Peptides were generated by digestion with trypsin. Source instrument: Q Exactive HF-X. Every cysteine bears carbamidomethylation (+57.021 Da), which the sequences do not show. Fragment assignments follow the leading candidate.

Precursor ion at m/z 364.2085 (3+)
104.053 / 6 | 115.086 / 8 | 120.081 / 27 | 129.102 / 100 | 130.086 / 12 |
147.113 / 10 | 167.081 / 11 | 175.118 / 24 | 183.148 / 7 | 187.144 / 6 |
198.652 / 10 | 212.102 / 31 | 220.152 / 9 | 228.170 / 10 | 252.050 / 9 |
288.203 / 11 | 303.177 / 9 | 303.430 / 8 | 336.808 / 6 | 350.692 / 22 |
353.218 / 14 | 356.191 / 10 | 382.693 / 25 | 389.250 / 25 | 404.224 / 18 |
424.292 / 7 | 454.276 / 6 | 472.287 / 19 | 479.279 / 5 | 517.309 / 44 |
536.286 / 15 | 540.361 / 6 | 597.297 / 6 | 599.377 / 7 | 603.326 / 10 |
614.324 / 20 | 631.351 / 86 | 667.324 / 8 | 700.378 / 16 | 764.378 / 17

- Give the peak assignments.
  175.118 (y1), 288.203 (y2), 389.250 (y3), 536.286 (y4), 667.324 (y5), 764.378 (y6), 382.693 (y6 2+), 228.170 (b2), 424.292 (b4), 472.287 (y4-CH4SO), 603.326 (y5-CH4SO), 700.378 (y6-CH4SO), 350.692 (y6-CH4SO 2+), 104.053 (Imm-M)

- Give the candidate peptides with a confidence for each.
  VKVPMM(+15.99)TLR (prob. 0.98)

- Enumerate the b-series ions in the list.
  b2 and b4.

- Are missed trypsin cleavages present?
  Missed sites: 1, after K2.

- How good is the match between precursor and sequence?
  Error in ppm: -0.2 (calculated m/z 364.2086).